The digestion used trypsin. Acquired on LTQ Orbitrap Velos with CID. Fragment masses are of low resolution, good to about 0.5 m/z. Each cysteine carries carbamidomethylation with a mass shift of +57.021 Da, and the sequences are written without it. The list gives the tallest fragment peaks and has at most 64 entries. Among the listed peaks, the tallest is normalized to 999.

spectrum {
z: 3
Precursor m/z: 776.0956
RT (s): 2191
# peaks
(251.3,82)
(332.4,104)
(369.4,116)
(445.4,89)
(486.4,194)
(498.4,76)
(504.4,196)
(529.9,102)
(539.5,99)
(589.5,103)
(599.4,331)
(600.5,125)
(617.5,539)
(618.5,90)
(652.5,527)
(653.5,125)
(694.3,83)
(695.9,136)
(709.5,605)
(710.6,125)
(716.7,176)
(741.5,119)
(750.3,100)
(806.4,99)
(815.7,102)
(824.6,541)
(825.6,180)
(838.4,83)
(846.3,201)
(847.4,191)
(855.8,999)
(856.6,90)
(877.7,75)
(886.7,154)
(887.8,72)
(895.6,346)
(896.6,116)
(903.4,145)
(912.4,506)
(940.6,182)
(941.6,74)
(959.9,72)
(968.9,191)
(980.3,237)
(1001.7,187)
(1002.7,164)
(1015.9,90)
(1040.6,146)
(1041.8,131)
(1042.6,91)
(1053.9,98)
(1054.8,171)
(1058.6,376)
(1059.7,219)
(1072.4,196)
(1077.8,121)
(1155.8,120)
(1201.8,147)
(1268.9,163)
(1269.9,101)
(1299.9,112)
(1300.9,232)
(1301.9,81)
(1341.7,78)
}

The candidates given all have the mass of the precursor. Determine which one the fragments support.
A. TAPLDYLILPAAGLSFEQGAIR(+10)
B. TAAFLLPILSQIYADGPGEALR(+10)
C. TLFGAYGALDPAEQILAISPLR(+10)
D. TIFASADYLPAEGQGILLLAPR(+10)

Best fit: B
In terms of matched b and y ions, the counts are 4 for A, 21 for B, 3 for C and 0 for D.

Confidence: 99%
Labelled peaks:
mz,ion
369.4,y3
486.4,b5-H2O
498.4,y4
504.4,b5
529.9,y10²⁺
589.5,a6
599.4,b6-H2O
600.5,b6-H2O M+1
617.5,b6
618.5,b6 M+1
652.5,y6
653.5,y6 M+1
709.5,y7
710.6,y7 M+1
716.7,b13²⁺
824.6,y8
825.6,y8 M+1
838.4,b16²⁺
855.8,y16²⁺
886.7,b17²⁺
895.6,y9
896.6,y9 M+1
912.4,y17²⁺
940.6,b9
941.6,b9 M+1
959.9,y18-H2O²⁺
968.9,y18²⁺
1040.6,y10-H2O
1058.6,y10
1059.7,y10 M+1
1077.8,y20²⁺
1155.8,b11
1268.9,b12
1269.9,b12 M+1